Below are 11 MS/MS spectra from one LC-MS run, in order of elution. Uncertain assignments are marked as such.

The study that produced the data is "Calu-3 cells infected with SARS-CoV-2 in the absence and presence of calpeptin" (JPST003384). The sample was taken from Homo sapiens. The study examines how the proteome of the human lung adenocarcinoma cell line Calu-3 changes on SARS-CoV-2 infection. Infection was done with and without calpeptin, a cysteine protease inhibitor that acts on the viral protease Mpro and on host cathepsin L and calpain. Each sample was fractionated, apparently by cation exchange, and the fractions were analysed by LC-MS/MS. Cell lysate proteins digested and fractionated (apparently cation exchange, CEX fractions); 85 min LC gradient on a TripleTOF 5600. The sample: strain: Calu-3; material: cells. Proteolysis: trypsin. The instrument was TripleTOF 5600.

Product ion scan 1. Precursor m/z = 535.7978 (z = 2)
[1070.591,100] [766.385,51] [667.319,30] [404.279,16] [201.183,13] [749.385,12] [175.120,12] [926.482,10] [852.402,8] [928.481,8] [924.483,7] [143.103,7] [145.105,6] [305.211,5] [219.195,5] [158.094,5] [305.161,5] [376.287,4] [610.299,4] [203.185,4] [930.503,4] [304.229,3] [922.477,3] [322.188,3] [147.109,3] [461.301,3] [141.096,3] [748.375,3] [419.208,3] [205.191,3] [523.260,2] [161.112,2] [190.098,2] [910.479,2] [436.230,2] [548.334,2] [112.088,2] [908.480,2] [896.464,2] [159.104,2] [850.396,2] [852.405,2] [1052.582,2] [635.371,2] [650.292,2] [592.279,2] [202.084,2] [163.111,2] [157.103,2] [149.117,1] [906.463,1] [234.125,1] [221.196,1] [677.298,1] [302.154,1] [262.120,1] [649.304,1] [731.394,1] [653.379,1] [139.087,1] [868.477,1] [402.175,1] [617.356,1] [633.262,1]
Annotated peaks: 175.120 is y1+ | 322.188 is y2+ | 436.230 is y3+ | 523.260 is y4+ | 610.299 is y5+ | 667.319 is y6+ | 404.279 is b1+ | 461.301 is b2+ | 548.334 is b3+ | 635.371 is b4+ | 896.464 is b6+ | 158.094 is y1-NH3+ | 305.161 is y2-NH3+ | 419.208 is y3-NH3+ | 592.279 is y5-H2O+ | 649.304 is y6-H2O+ | 650.292 is y6-NH3+ | 617.356 is b4-H2O+ | 731.394 is b5-H2O+ | 376.287 is a1+ | 868.477 is a6+ | 1070.591 is precursor+ | 112.088 is Imm-R-NH3 | 305.211 is tag ion
Rank 1: [+304.2054]-VGSSNFR - 99%
Mods: an iTRAQ 8-plex tag on the N-terminus
Bond coverage: 6 of 6
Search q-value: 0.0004

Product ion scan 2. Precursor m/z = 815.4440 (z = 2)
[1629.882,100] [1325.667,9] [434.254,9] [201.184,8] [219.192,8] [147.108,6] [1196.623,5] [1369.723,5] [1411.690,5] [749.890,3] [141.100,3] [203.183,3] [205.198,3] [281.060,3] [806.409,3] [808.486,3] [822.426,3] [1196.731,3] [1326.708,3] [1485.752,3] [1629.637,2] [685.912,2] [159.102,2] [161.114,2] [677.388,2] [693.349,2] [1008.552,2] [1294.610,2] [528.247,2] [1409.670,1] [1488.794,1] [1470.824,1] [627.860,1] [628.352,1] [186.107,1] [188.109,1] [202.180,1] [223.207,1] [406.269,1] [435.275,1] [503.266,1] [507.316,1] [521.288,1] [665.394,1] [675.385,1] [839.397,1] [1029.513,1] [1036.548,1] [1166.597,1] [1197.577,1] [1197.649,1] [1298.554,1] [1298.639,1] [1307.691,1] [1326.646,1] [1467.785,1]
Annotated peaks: 808.486 is y4+ | 1008.552 is y6+ | 1196.623 is y8+ | 434.254 is b1+ | 521.288 is b2+ | 822.426 is b5+ | 627.860 is b6++ | 1369.723 is b7+ | 749.890 is b8++ | 1629.882 is precursor+
Rank 1: [+304.2054]-ESTAEK[+304.2054]DEL - 90%
Mods: an iTRAQ 8-plex tag on the N-terminus and an iTRAQ 8-plex tag on K6
Bond coverage: 7 of 8
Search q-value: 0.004

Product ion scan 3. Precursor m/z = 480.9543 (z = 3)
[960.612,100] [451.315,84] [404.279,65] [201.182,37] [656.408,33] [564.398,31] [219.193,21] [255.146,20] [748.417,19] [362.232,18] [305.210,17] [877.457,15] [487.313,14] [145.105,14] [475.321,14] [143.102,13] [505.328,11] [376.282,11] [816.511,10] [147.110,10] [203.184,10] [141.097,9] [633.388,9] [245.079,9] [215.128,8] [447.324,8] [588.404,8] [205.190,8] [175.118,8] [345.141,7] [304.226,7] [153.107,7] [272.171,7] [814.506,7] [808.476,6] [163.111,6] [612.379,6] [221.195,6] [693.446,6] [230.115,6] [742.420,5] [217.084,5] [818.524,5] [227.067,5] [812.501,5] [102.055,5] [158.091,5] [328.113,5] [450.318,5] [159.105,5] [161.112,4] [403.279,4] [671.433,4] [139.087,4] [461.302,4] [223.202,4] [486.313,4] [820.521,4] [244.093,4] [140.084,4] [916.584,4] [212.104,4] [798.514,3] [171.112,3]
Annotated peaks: 451.315 is y1+ | 564.398 is y2+ | 693.446 is y3+ | 808.476 is y4+ | 404.279 is b1+ | 505.328 is b2+ | 633.388 is b3+ | 748.417 is b4+ | 877.457 is b5+ | 487.313 is b2-H2O+ | 376.282 is a1+ | 345.141 is internal TQD | 102.055 is Imm-E | 305.210 is tag ion
Rank 1: [+304.2054]-VTQDELK[+304.2054] - 99%
Mods: an iTRAQ 8-plex tag on the N-terminus and an iTRAQ 8-plex tag on K7
Bond coverage: 6 of 6
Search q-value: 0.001

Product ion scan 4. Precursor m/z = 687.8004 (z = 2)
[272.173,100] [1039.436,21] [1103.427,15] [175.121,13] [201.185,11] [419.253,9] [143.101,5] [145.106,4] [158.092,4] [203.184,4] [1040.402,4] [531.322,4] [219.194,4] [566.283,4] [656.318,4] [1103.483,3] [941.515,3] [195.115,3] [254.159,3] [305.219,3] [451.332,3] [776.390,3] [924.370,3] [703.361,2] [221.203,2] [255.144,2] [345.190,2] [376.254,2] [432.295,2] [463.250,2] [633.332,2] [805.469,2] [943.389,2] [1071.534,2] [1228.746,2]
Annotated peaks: 175.121 is y1+ | 272.173 is y2+ | 419.253 is b1+ | 566.283 is b2+ | 1103.427 is b7+ | 158.092 is y1-NH3+ | 254.159 is y2-H2O+ | 255.144 is y2-NH3+ | 633.332 is b3-CH4SO+ | 1039.436 is b7-CH4SO+
Rank 1: [+304.2054]-NM[+15.9949]MAAC[+45.9877]DPR - 80%; else [+304.2054]-NMM[+15.9949]AAC[+45.9877]DPR - 15%
The site of the modification is ambiguous.

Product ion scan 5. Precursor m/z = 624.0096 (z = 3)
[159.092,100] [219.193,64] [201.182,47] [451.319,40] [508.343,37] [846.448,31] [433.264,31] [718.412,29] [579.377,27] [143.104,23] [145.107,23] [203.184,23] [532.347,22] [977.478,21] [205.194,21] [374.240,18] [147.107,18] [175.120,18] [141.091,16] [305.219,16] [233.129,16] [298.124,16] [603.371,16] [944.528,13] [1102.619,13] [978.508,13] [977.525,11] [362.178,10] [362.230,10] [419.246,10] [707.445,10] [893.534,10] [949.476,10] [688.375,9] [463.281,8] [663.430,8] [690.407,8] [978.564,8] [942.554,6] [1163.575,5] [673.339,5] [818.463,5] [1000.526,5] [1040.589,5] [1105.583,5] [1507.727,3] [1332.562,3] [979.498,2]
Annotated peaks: 451.319 is y1+ | 508.343 is y2+ | 579.377 is y3+ | 707.445 is y4+ | 433.264 is b1+ | 532.347 is b2+ | 603.371 is b3+ | 718.412 is b4+ | 846.448 is b5+ | 1163.575 is b7+ | 690.407 is y4-NH3+ | 159.092 is Imm-W
Rank 1: [+304.2054]-QVADQMWQAGK[+304.2054] - 99%
Mods: an iTRAQ 8-plex tag on the N-terminus and an iTRAQ 8-plex tag on K11
Bond coverage: 9 of 10
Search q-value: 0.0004

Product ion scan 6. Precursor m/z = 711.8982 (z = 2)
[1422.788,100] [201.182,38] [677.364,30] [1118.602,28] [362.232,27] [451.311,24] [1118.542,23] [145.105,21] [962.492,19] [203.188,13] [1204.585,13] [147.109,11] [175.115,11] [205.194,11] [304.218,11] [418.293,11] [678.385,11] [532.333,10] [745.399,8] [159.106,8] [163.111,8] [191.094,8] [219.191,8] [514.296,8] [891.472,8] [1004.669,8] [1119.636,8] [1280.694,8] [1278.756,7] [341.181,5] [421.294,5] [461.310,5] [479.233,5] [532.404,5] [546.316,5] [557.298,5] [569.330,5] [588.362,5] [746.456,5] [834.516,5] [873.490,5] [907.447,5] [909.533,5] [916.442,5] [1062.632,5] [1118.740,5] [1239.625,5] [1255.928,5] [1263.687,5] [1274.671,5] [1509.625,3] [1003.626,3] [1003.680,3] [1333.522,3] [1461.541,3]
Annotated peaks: 175.115 is y1+ | 514.296 is y4+ | 677.364 is y5+ | 891.472 is y7+ | 962.492 is y8+ | 362.232 is b1+ | 461.310 is b2+ | 532.333 is b3+ | 1119.636 is b8+ | 1422.788 is precursor+
Rank 1: [+304.2054]-GVAVDYLPER - 99%
Mods: an iTRAQ 8-plex tag on the N-terminus
Bond coverage: 7 of 9
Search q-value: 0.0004

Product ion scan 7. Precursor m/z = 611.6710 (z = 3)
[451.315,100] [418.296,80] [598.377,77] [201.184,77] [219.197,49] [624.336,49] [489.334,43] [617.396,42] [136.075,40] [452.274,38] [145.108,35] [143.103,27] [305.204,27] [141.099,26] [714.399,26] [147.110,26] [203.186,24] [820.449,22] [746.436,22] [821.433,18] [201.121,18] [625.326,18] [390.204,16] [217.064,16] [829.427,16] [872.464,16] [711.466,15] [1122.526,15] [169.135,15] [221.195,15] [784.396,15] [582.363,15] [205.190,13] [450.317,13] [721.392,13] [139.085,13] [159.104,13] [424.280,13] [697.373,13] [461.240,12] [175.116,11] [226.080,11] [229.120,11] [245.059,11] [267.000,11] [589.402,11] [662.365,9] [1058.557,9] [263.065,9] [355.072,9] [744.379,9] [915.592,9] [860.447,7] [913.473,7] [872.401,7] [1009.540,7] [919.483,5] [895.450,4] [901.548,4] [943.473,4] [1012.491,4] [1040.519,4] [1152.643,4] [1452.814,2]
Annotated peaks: 451.315 is y1+ | 598.377 is y2+ | 711.466 is y3+ | 418.296 is b1+ | 489.334 is b2+ | 617.396 is b3+ | 746.436 is b4+ | 1122.526 is b7+ | 589.402 is a3+
Rank 1: [+304.2054]-LAQENM[+15.9949]DLFK[+304.2054] - 99%
Mods: an iTRAQ 8-plex tag on the N-terminus, oxidation on M6 and an iTRAQ 8-plex tag on K10
Bond coverage: 7 of 9
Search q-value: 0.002

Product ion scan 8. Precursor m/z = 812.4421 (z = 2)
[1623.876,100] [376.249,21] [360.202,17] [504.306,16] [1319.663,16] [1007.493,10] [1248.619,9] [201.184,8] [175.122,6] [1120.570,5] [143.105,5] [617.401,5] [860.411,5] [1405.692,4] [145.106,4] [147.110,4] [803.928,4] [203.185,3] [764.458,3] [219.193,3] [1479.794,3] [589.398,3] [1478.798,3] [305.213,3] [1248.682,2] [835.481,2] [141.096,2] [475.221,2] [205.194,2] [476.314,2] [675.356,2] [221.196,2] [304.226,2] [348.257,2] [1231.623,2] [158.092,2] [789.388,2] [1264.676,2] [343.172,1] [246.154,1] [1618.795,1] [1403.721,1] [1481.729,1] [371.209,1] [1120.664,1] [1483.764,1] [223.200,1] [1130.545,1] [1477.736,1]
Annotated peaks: 175.122 is y1+ | 246.154 is y2+ | 360.202 is y3+ | 475.221 is y4+ | 789.388 is y7+ | 860.411 is y8+ | 1007.493 is y9+ | 1120.570 is y10+ | 1248.619 is y11+ | 376.249 is b1+ | 504.306 is b2+ | 617.401 is b3+ | 764.458 is b4+ | 1264.676 is b9+ | 158.092 is y1-NH3+ | 343.172 is y3-NH3+ | 1231.623 is y11-NH3+ | 348.257 is a1+ | 476.314 is a2+ | 589.398 is a3+ | 803.928 is precursor-NH3++ | 1623.876 is precursor+ | 305.213 is tag ion
Rank 1: [+304.2054]-AQIFANTVDNAR - 99%
Mods: an iTRAQ 8-plex tag on the N-terminus
Bond coverage: 9 of 11
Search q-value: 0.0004

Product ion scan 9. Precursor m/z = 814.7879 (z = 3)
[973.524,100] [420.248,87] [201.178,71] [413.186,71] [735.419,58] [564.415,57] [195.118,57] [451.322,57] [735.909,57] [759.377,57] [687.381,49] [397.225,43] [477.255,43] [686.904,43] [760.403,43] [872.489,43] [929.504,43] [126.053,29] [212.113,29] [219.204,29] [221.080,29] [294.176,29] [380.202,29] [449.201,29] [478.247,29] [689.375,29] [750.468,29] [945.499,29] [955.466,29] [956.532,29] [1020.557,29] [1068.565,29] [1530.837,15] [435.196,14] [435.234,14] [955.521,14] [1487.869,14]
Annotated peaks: 451.322 is y1+ | 750.468 is y3+ | 686.904 is y9++ | 735.419 is y10++ | 420.248 is b1+ | 477.255 is b2+ | 872.489 is b6+ | 973.524 is b7+ | 955.521 is b7-H2O+ | 413.186 is internal PEW
Rank 1: [+304.2054]-DGPNALTPPPTTPEWIK[+304.2054] - 90%
Mods: an iTRAQ 8-plex tag on the N-terminus and an iTRAQ 8-plex tag on K17
Bond coverage: 7 of 16
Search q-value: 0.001

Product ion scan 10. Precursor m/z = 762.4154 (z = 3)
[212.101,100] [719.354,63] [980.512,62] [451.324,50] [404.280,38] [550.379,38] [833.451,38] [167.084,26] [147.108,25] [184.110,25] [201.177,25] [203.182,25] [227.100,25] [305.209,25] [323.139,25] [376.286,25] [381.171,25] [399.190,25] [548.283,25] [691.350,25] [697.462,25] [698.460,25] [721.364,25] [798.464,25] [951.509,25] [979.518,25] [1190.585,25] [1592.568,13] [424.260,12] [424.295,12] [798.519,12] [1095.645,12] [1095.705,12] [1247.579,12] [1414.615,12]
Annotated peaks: 451.324 is y1+ | 550.379 is y2+ | 697.462 is y3+ | 798.519 is y4+ | 1095.645 is y7+ | 719.354 is b4+ | 979.518 is b6+ | 399.190 is internal PEAT
Rank 1: [+304.2054]-NEGNIFPNPEATFVK[+304.2054] - 90%
Mods: an iTRAQ 8-plex tag on the N-terminus and an iTRAQ 8-plex tag on K15
Bond coverage: 7 of 14
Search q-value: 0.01

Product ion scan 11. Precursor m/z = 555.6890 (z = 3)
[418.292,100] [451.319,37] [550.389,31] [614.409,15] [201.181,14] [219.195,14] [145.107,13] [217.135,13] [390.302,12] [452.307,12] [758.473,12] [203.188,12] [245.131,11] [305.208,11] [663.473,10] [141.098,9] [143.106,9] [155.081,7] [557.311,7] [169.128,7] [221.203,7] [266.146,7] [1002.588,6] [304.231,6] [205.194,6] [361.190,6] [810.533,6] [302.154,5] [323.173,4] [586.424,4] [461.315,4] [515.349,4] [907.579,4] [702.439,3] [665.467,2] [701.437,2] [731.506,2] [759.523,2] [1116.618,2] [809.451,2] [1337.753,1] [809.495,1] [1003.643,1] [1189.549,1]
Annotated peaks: 451.319 is y1+ | 550.389 is y2+ | 663.473 is y3+ | 810.533 is y4+ | 907.579 is y5+ | 418.292 is b1+ | 515.349 is b2+ | 614.409 is b3+ | 701.437 is b4+ | 758.473 is b5+ | 1002.588 is b7+ | 390.302 is a1+ | 586.424 is a3+ | 155.081 is internal GP
Rank 1: [+304.2054]-IPVSGPFLVK[+304.2054] - 99%
Mods: an iTRAQ 8-plex tag on the N-terminus and an iTRAQ 8-plex tag on K10
Bond coverage: 9 of 9
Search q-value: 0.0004